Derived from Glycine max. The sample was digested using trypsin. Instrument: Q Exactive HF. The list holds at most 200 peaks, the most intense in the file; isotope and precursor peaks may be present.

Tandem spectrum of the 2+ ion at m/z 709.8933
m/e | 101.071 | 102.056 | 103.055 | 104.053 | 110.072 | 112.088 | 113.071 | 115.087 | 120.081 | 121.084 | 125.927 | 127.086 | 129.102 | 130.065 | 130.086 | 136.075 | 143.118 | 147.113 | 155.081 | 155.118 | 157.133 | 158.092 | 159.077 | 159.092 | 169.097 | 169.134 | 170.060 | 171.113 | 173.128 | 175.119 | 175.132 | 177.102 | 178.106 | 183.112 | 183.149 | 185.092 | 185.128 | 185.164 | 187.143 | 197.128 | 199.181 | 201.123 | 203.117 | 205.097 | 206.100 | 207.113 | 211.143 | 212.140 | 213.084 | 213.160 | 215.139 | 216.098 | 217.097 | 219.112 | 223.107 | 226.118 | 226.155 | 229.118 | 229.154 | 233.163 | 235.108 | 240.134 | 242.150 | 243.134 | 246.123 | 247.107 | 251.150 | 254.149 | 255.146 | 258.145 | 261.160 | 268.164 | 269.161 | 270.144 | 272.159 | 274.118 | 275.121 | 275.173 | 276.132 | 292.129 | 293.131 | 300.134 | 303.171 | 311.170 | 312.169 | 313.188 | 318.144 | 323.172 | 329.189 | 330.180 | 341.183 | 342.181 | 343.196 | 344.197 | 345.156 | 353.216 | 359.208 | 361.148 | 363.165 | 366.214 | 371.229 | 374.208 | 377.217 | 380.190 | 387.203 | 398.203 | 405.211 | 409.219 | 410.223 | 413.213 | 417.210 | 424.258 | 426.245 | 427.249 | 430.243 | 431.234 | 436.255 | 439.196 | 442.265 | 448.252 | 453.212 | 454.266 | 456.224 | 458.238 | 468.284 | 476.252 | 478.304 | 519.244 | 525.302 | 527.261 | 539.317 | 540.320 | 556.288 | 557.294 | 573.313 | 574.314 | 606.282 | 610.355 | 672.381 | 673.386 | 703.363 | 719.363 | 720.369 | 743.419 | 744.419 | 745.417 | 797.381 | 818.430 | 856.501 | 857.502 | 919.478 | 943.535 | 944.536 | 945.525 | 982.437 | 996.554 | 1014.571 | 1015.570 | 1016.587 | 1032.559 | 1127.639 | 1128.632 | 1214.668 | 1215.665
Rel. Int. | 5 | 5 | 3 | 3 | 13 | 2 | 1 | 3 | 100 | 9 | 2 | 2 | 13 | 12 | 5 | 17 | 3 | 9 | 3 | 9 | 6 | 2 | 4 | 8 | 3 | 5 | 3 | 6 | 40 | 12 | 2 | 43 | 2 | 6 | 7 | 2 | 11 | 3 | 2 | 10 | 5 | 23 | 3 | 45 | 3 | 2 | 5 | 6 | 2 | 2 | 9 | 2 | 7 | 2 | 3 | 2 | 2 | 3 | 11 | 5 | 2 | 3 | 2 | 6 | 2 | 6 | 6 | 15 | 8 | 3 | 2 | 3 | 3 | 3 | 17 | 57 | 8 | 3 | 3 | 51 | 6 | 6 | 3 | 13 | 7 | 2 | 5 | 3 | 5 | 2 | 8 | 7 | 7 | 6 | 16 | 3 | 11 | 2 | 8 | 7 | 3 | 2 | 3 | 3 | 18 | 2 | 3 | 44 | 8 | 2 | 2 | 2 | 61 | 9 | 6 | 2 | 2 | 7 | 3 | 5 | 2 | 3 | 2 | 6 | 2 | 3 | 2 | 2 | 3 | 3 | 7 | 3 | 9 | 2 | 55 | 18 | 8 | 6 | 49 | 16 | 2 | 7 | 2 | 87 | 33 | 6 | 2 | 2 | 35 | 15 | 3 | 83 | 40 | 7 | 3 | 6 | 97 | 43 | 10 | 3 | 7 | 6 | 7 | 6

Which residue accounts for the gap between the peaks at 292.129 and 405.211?
The difference is 113.082, which corresponds to leucine or isoleucine (L/I), residue mass 113.084.

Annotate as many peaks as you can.
m/z 175.119: y(1) +R
m/z 329.189: y(3) +GP
m/z 426.245: y(4) +P
m/z 573.313: y(5) +F
m/z 672.381: y(6) +V
m/z 743.419: y(7) +A
m/z 856.501: y(8) +L
m/z 943.535: y(9) +S
m/z 1014.571: y(10) +A
m/z 205.097: b(2) +GF
m/z 292.129: b(3) +S
m/z 405.211: b(4) +I
m/z 476.252: b(5) +A
m/z 158.092: y(1)-NH3
m/z 255.146: y(2)-NH3
m/z 312.169: y(3)-NH3
m/z 409.219: y(4)-NH3
m/z 556.288: y(5)-NH3
m/z 996.554: y(10)-H2O
m/z 274.118: b(3)-H2O
m/z 387.203: b(4)-H2O
m/z 458.238: b(5)-H2O
m/z 177.102: a(2)
m/z 377.217: a(4)
m/z 448.252: a(5)
m/z 127.086: int(PG-CO)
m/z 143.118: int(AV-CO)
m/z 155.081: int(PG)
m/z 157.133: int(IA-CO)
m/z 159.077: int(AS)
m/z 171.113: int(AV)
m/z 173.128: int(SI-CO)
m/z 183.112: int(SI-H2O)
m/z 185.128: int(IA)
m/z 201.123: int(SI)
m/z 207.113: int(FS-CO)
m/z 217.097: int(FS-H2O)
m/z 235.108: int(FS)
m/z 254.149: int(SIA-H2O)
m/z 272.159: int(SIA)
m/z 343.196: int(ASLA)
m/z 344.197: int(VFP)
m/z 371.229: int(SLAV)
m/z 112.088: R-NH3 immonium
m/z 120.081: F immonium
m/z 121.084: F immonium isotope
m/z 178.106: a(2) isotope
m/z 206.100: b(2) isotope
m/z 275.121: b(3)-H2O isotope
m/z 293.131: b(3) isotope
m/z 410.223: y(4)-NH3 isotope
m/z 427.249: y(4) isotope
m/z 557.294: y(5)-NH3 isotope
m/z 574.314: y(5) isotope
m/z 673.386: y(6) isotope
m/z 744.419: y(7) isotope
m/z 745.417: y(7) 2nd isotope
m/z 857.502: y(8) isotope
m/z 944.536: y(9) isotope
m/z 1015.570: y(10) isotope

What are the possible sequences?
1. GFSIASLAVFPGPR [confident, 99%]
Likely interfering peptide: HLSDPFGNNLLTVISGSAER, charge 3, m/z 709.70; its peaks: b(2) 251.150, y(6) 606.282, y(7) 719.363, y(8) 818.430, y(9) 919.478, b(9) 982.437